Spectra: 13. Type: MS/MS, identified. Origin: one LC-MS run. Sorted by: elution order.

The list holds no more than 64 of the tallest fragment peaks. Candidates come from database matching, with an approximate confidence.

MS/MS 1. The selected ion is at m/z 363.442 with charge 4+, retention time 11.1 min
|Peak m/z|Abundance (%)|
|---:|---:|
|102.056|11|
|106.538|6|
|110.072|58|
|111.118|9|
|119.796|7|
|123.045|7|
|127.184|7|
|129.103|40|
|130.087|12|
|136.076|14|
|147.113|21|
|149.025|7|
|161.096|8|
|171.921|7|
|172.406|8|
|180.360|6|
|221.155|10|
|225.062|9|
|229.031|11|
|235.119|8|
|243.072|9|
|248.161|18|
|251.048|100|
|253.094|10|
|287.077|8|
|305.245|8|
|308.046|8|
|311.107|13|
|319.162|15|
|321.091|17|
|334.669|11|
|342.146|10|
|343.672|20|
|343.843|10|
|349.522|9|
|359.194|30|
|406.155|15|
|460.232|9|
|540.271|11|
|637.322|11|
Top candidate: KPHDHKAPYETK
How sure: 90%
Matched peaks: 102.056 immonium E | 110.072 immonium H | 129.103 y1-H2O | 130.087 y1-NH3 | 136.076 immonium Y | 147.113 y1 | 248.161 y2 | 319.162 y5(2+) | 359.194 y3-H2O | 460.232 b4-H2O | 540.271 y4 | 637.322 y5

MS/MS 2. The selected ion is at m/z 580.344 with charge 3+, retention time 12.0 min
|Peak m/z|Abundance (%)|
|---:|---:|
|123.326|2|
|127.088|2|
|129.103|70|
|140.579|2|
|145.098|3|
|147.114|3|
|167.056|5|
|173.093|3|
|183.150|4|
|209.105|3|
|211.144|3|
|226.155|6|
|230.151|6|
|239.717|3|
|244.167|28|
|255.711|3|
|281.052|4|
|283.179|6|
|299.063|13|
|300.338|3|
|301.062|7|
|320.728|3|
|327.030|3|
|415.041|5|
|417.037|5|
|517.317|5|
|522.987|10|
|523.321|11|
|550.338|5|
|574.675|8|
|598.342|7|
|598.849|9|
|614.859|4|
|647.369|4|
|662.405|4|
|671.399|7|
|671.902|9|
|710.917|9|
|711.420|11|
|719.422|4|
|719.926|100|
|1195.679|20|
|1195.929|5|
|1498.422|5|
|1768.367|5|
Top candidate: ATKPLEGSTRPTKKPK
How sure: 90%
Matched peaks: 129.103 y1-H2O | 145.098 a2 | 147.114 y1 | 173.093 b2 | 183.150 int PL-CO | 211.144 int PL | 226.155 y2-H2O | 230.151 int TK | 244.167 y2 | 283.179 b3-H2O | 522.987 y14(3+) | 523.321 y14(3+) 13C | 550.338 y10(2+) | 574.675 parent-NH3(3+) | 614.859 y11(2+) | 671.399 y12(2+) | 671.902 y12(2+) 13C | 710.917 y13-H2O(2+) | 711.420 y13-NH3(2+) | 719.926 y13(2+)

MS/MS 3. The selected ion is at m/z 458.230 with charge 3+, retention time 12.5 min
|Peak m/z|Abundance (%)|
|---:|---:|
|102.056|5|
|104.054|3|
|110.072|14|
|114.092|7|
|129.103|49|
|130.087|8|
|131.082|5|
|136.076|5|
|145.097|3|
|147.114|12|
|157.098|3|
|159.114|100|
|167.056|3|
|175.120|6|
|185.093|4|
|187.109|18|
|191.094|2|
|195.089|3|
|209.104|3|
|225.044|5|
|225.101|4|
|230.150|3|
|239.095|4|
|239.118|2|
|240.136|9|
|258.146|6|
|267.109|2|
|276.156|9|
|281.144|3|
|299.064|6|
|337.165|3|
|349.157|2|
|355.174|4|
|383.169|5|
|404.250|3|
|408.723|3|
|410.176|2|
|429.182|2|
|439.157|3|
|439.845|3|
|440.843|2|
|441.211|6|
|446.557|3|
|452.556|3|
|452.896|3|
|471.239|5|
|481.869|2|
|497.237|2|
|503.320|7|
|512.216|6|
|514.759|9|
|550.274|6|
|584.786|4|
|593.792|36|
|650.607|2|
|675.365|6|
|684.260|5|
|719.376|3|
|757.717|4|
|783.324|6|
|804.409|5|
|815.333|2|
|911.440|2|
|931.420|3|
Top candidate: SVSASHEGDVKEK
How sure: 99%
Matched peaks: 102.056 immonium E | 110.072 immonium H | 129.103 y1-H2O | 130.087 y1-NH3 | 147.114 y1 | 159.114 a2 | 187.109 b2 | 225.101 int SH | 258.146 y2-H2O | 267.109 int HE | 276.156 y2 | 383.169 int SASH | 404.250 y3 | 439.157 int HEGD | 452.556 parent-NH3(3+) | 471.239 y8(2+) | 503.320 y4 | 514.759 y9(2+) | 550.274 y10(2+) | 584.786 y11-H2O(2+) | 593.792 y11(2+) | 675.365 y6 | 804.409 y7

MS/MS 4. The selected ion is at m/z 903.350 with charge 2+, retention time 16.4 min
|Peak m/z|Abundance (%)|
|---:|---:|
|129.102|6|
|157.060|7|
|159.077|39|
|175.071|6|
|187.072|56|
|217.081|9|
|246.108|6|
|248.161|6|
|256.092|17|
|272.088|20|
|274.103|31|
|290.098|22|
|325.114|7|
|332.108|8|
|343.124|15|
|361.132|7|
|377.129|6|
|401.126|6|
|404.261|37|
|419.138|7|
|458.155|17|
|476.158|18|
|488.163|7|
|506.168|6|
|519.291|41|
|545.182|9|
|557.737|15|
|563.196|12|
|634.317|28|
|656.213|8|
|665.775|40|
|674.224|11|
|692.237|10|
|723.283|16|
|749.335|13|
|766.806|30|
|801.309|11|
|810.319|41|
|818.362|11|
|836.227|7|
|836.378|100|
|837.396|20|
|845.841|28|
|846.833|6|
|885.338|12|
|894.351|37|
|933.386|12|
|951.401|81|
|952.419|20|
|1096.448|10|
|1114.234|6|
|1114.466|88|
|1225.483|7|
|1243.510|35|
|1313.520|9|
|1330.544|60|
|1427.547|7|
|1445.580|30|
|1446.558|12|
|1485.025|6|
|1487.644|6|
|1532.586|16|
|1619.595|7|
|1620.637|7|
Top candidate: DASSDSEYDSDDDRTK
How sure: 99%
Matched peaks: 129.102 y1-H2O | 157.060 int SS-H2O | 159.077 a2 | 175.071 int SS | 187.072 b2 | 217.081 int SE | 246.108 a3 | 248.161 y2 | 256.092 b3-H2O | 272.088 int SSD-H2O | 274.103 b3 | 290.098 int SSD | 332.108 int DSE | 343.124 b4-H2O | 361.132 b4 | 377.129 int SSDS | 404.261 y3 | 458.155 b5-H2O | 476.158 b5 | 519.291 y4 | 545.182 b6-H2O | 557.737 y9(2+) | 563.196 b6 | 634.317 y5 | 665.775 y11(2+) | 674.224 b7-H2O | 692.237 b7 | 723.283 y12(2+) | 749.335 y6 | 766.806 y13(2+) | 801.309 y14-H2O(2+) | 810.319 y14(2+) | 818.362 y7-H2O | 836.378 y7 | 845.841 y15(2+) | 894.351 parent-H2O(2+) | 933.386 y8-H2O | 951.401 y8 | 1096.448 y9-H2O | 1114.466 y9 | 1243.510 y10 | 1313.520 y11-NH3 | 1330.544 y11 | 1427.547 y12-H2O | 1445.580 y12 | 1532.586 y13

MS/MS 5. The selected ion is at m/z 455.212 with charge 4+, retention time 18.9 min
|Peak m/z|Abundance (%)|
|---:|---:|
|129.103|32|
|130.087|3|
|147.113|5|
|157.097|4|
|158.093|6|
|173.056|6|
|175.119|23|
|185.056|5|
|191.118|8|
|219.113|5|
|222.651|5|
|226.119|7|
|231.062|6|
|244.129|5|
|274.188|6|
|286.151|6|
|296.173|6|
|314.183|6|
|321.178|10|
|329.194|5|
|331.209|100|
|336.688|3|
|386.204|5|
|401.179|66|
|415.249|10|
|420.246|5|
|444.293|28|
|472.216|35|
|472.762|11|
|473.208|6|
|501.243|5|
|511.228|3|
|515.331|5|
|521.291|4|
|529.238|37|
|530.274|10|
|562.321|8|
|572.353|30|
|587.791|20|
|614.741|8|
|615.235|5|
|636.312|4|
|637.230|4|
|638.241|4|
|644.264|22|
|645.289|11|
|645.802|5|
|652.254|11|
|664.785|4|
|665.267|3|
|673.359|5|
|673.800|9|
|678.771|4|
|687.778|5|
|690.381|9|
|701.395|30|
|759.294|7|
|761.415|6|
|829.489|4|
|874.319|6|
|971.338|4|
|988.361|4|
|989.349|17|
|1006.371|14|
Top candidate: REDAGDDDDKEGAIGVR
How sure: 99%
Matched peaks: 129.103 int GV-CO | 157.097 int GV | 158.093 y1-NH3 | 173.056 int GD | 175.119 y1 | 222.651 y4(2+) | 231.062 int DD | 244.129 int DK | 274.188 y2 | 286.151 b2 | 314.183 y3-NH3 | 331.209 y3 | 386.204 int KEGA | 401.179 b3 | 415.249 y8(2+) | 444.293 y4 | 472.216 b4 | 472.762 y9(2+) | 501.243 a5 | 511.228 b5-H2O | 515.331 y5 | 529.238 b5 | 530.274 y10(2+) | 572.353 y6 | 587.791 y11(2+) | 614.741 b11-H2O(2+) | 615.235 b11-NH3(2+) | 644.264 b6 | 652.254 b12(2+) | 678.771 b13-H2O(2+) | 687.778 b13(2+) | 701.395 y7 | 759.294 b7 | 829.489 y8 | 874.319 b8 | 971.338 b9-H2O | 989.349 b9

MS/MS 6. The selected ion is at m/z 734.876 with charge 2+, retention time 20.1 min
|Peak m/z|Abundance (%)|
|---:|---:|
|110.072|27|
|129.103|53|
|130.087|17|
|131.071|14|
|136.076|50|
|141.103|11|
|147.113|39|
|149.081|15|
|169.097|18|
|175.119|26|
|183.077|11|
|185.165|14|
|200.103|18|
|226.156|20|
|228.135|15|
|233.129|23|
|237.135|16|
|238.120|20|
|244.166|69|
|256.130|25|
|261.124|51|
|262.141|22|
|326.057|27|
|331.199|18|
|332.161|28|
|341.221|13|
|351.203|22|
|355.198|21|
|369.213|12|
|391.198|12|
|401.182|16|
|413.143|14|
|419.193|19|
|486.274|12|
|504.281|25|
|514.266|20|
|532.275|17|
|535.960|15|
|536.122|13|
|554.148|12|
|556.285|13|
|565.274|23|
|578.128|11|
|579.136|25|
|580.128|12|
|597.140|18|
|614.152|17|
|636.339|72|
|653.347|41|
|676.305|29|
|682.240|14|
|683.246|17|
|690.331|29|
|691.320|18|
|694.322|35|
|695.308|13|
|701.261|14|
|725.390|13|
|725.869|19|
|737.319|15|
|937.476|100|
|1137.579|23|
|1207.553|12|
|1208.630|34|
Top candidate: YPASLPDSHKEPK
How sure: 99%
Matched peaks: 110.072 immonium H | 129.103 y1-H2O | 130.087 y1-NH3 | 136.076 immonium Y | 141.103 int PA-CO | 147.113 y1 | 169.097 int PA | 226.156 y2-H2O | 233.129 a2 | 238.120 int PAS-H2O | 244.166 y2 | 256.130 int PAS | 261.124 b2 | 332.161 b3 | 355.198 y3-H2O | 369.213 int PASL | 391.198 a4 | 401.182 b4-H2O | 419.193 b4 | 504.281 a5 | 514.266 b5-H2O | 532.275 b5 | 565.274 int PDSHK | 653.347 y12(2+) | 694.322 int PDSHKE | 725.390 y6 | 725.869 parent-H2O(2+) | 937.476 y8 | 1208.630 y11

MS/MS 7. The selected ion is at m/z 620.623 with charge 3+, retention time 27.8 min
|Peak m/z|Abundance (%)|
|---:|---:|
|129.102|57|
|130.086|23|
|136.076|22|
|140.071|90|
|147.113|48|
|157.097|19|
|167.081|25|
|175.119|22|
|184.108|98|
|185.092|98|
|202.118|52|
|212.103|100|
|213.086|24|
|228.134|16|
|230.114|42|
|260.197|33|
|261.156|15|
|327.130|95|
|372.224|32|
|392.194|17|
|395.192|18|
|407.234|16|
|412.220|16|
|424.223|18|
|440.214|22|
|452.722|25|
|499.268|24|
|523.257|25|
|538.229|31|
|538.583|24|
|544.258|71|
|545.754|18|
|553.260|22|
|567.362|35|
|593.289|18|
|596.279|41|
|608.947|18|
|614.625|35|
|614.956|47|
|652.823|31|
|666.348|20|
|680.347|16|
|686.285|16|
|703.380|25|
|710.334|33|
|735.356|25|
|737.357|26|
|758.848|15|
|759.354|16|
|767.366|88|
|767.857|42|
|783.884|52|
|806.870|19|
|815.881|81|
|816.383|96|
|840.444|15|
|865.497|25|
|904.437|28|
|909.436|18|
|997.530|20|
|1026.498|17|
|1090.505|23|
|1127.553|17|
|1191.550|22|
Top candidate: QTPNDLTGEHSC[+57.0215]IM[+15.9949]LK
How sure: 99%
Matched peaks: 129.102 y1-H2O | 130.086 y1-NH3 | 147.113 y1 | 202.118 a2 | 212.103 b2-H2O | 213.086 b2-NH3 | 230.114 b2 | 260.197 y2 | 327.130 int PND | 407.234 y3 | 440.214 int PNDL | 452.722 y7(2+) | 538.229 b5-H2O | 544.258 y14(3+) | 545.754 y9(2+) | 596.279 y10(2+) | 614.625 parent-H2O(3+) | 614.956 parent-NH3(3+) | 652.823 y11(2+) | 680.347 y5 | 703.380 y6-CH4SO | 710.334 y12(2+) | 758.848 y13-NH3(2+) | 759.354 y13-NH3(2+) 13C | 783.884 y14-CH4SO(2+) | 806.870 y14-H2O(2+) | 815.881 y14(2+) | 816.383 y14(2+) 13C | 840.444 y7-CH4SO | 904.437 y7 | 1026.498 y9-CH4SO | 1090.505 y9 | 1127.553 y10-CH4SO | 1191.550 y10

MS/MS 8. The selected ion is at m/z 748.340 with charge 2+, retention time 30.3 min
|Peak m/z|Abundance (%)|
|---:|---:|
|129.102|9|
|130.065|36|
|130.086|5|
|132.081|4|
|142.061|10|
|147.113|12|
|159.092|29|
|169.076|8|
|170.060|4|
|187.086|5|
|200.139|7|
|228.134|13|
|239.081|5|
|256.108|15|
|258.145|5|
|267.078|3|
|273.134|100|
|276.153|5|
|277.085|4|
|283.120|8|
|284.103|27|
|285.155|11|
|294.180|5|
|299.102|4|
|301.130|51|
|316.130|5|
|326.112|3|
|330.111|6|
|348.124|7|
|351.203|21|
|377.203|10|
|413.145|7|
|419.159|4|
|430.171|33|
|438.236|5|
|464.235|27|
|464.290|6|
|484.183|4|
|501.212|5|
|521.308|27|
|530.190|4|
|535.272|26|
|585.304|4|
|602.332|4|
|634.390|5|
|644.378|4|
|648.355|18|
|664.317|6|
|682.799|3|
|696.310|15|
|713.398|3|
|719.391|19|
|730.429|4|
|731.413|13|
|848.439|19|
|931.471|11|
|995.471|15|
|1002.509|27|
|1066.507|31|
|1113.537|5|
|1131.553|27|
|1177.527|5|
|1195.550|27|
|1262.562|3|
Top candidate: NWEAM[+15.9949]EALASTEK
How sure: 99%
Matched peaks: 129.102 y1-H2O | 130.086 y1-NH3 | 147.113 y1 | 159.092 immonium W | 258.145 y2-H2O | 273.134 a2 | 276.153 y2 | 277.085 int M[+15.9949]E | 283.120 b2-H2O | 284.103 b2-NH3 | 301.130 b2 | 316.130 int WE | 330.111 int EAM[+15.9949]-H2O | 348.124 int EAM[+15.9949] | 377.203 y3 | 413.145 b3-NH3 | 419.159 int AM[+15.9949]EA | 430.171 b3 | 464.235 y4 | 484.183 b4-NH3 | 501.212 b4 | 535.272 y5 | 648.355 y6 | 682.799 y12-NH3(2+) | 719.391 y7 | 848.439 y8 | 931.471 y9-CH4SO | 995.471 y9 | 1002.509 y10-CH4SO | 1066.507 y10 | 1131.553 y11-CH4SO | 1195.550 y11

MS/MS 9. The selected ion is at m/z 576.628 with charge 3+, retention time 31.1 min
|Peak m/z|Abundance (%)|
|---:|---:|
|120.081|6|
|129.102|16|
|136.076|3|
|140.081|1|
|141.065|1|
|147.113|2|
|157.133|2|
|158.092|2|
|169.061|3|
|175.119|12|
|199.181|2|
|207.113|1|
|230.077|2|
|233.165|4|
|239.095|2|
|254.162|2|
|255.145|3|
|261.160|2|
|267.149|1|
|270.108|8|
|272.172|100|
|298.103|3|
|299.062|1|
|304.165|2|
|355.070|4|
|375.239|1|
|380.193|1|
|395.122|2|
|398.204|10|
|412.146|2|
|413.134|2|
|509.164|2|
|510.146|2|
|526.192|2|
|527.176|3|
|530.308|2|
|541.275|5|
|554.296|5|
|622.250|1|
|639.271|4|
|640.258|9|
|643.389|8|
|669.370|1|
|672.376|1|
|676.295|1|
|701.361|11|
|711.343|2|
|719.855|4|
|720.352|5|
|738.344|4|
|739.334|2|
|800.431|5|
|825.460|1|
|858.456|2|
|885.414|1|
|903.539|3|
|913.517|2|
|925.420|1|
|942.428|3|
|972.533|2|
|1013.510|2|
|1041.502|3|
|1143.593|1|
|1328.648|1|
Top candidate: QGEDNLVFGVKPGDPR
How sure: 90%
Matched peaks: 120.081 immonium F | 158.092 a2 | 169.061 b2-NH3 | 175.119 y1 | 230.077 int DN | 254.162 y2-H2O | 255.145 y2-NH3 | 270.108 int PGD | 272.172 y2 | 298.103 b3-NH3 | 304.165 int VFG | 398.204 int KPGD | 412.146 b4-H2O | 413.134 b4-NH3 | 526.192 b5-H2O | 527.176 b5-NH3 | 541.275 y5 | 639.271 b6-H2O | 640.258 b6-NH3 | 669.370 y6 | 719.855 b14-H2O(2+) | 720.352 b14-NH3(2+) | 738.344 b7-H2O | 739.334 b7-NH3 | 825.460 y8 | 885.414 b8-H2O | 942.428 b9-H2O | 972.533 y9 | 1041.502 b10-H2O

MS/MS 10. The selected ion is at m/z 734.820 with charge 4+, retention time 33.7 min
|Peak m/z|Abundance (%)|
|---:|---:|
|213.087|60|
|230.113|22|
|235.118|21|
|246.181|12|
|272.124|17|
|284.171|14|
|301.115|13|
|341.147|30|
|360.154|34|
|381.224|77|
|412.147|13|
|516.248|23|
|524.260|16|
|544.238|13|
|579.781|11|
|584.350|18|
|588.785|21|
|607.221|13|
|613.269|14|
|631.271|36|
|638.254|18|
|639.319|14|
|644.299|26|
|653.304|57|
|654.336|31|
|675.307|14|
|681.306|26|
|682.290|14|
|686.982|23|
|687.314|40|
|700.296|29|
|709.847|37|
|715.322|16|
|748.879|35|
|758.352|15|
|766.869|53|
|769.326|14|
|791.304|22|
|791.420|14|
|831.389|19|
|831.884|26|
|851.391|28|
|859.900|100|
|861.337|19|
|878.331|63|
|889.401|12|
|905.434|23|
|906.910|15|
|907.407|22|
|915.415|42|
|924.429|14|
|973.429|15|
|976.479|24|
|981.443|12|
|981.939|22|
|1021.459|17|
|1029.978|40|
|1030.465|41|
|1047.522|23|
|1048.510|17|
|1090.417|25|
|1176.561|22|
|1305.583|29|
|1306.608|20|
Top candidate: SPSPFDC[+57.0215]SPDQGENIEEAANHC[+57.0215]LPHK
How sure: 98%
Matched peaks: 213.087 int PD | 235.118 int PH | 272.124 b3 | 284.171 y2 | 301.115 int DQG | 341.147 int PDQ | 360.154 int PFD | 381.224 y3 | 516.248 b5 | 524.260 y9(2+) | 544.238 int PSPFD | 579.781 y10-H2O(2+) | 588.785 y10(2+) | 607.221 int PFDC[+57.0215]S | 613.269 b6-H2O | 631.271 b6 | 644.299 y11-H2O(2+) | 653.304 y11(2+) | 654.336 y5 | 686.982 y18(3+) | 687.314 y18(3+) 13C | 709.847 y12(2+) | 758.352 y13-NH3(2+) | 766.869 y13(2+) | 769.326 y20(3+) | 791.304 b7 | 831.389 y14(2+) | 831.884 y14(2+) 13C | 851.391 y15-NH3(2+) | 859.900 y15(2+) | 878.331 b8 | 905.434 y7 | 915.415 y16-NH3(2+) | 976.479 y8 | 981.443 y17(2+) | 981.939 y17(2+) 13C | 1021.459 y18-NH3(2+) | 1029.978 y18(2+) | 1047.522 y9 | 1090.417 b10 | 1176.561 y10 | 1305.583 y11

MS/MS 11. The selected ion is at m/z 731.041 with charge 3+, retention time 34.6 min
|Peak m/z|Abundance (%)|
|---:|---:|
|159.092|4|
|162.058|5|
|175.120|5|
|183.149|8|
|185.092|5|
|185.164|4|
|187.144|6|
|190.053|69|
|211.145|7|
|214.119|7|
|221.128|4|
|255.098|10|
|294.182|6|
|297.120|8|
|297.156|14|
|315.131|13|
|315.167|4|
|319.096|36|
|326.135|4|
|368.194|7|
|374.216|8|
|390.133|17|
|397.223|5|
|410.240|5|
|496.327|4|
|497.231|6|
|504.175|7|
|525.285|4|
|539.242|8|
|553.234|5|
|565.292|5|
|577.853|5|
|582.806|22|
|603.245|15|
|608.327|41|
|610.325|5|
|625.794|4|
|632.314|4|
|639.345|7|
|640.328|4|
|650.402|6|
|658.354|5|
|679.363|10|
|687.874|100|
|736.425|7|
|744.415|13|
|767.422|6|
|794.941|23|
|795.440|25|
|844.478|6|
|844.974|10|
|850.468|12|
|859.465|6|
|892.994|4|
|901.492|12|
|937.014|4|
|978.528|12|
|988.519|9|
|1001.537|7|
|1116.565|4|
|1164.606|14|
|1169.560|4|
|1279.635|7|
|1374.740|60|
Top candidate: [+42.0106]-M[+15.9949]EANVTIPIWQNKPHGAAR
How sure: 99%
Matched peaks: 159.092 immonium W | 162.058 a1 | 175.120 y1 | 183.149 int IP-CO | 190.053 b1 | 211.145 int IP | 214.119 int NV | 255.098 b2-CH4SO | 297.120 int EAN-H2O | 297.156 int NVT-H2O | 315.131 int EAN | 315.167 int NVT | 319.096 b2 | 326.135 b3-CH4SO | 374.216 y4 | 390.133 b3 | 397.223 int PIW | 504.175 b4 | 525.285 int PIWQ | 582.806 y10(2+) | 603.245 b5 | 608.327 y6 | 639.345 y11(2+) | 679.363 y12-NH3(2+) | 687.874 y12(2+) | 736.425 y7 | 744.415 y13(2+) | 767.422 int PIWQNK | 794.941 y14(2+) | 795.440 y14(2+) 13C | 844.478 y15(2+) | 844.974 y15(2+) 13C | 850.468 y8 | 901.492 y16(2+) | 937.014 y17(2+) | 978.528 y9 | 1001.537 y18(2+) | 1164.606 y10 | 1374.740 y12

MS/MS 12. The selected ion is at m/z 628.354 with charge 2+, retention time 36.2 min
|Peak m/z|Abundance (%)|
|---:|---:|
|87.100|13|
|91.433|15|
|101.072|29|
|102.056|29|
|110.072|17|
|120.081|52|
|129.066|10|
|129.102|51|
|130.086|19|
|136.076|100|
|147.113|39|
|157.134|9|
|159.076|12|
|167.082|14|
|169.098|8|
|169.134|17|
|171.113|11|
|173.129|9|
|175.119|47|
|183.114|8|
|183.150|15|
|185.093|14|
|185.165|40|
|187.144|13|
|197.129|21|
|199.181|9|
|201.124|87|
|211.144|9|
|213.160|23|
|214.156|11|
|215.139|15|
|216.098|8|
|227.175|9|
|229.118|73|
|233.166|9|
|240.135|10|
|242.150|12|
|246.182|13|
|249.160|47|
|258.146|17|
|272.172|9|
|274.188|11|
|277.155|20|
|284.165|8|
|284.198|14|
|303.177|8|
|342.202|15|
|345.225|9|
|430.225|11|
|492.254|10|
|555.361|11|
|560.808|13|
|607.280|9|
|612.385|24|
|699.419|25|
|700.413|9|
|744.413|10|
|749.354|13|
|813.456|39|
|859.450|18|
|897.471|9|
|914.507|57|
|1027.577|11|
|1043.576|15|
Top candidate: DLLTNSGPLAVR
How sure: 99%
Matched peaks: 175.119 y1 | 201.124 a2 | 229.118 b2 | 274.188 y2 | 284.198 int LAV | 342.202 b3 | 345.225 y3 | 555.361 y5 | 612.385 y6 | 699.419 y7 | 813.456 y8 | 914.507 y9

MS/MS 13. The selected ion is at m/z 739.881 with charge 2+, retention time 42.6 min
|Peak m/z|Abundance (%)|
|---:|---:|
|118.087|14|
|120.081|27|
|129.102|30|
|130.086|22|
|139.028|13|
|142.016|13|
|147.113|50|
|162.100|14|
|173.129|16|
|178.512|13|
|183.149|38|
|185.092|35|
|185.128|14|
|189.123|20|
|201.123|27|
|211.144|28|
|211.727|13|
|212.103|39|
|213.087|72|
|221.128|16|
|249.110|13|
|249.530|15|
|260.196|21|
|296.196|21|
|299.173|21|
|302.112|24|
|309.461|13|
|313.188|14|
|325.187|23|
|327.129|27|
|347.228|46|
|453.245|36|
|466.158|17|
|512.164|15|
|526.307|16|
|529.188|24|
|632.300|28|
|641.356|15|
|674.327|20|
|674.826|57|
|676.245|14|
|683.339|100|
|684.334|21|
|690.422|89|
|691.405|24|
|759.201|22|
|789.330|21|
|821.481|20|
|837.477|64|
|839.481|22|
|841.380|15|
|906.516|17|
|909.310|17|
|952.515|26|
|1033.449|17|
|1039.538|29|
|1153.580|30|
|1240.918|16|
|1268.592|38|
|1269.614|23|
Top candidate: IPDNSDFPFVSLK
How sure: 99%
Matched peaks: 120.081 immonium F | 129.102 y1-H2O | 130.086 y1-NH3 | 147.113 y1 | 173.129 int SL-CO | 183.149 a2 | 185.092 int PD-CO | 201.123 int SL | 211.144 b2 | 213.087 int PD | 260.196 y2 | 327.129 int PDN | 347.228 y3 | 529.188 int PDNSD | 674.327 y12-H2O(2+) | 674.826 y12-NH3(2+) | 683.339 y12(2+) | 690.422 y6 | 789.330 b7 | 837.477 y7 | 952.515 y8 | 1033.449 b9 | 1039.538 y9 | 1153.580 y10 | 1268.592 y11

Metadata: Organism(s): Mus musculus. Proximity labelling study identifying proteins near mitofusin 2: biotinylated proteins from mouse B16F10 melanoma cells stably expressing TurboID-MFN2 were enriched on streptavidin beads and analysed by proteomics. Streptavidin bead pull-down of biotinylated proteins from TurboID-MFN2 expressing cells; LC-MS/MS on Q Exactive. Experimental condition: strain: B16F10; material: cells; genotype: stable expression of TurboID-MFN2; extract: streptavidin pull-down of biotinylated proteins. The sample was digested using trypsin. MS2 spectra: HCD, acquired on Q Exactive.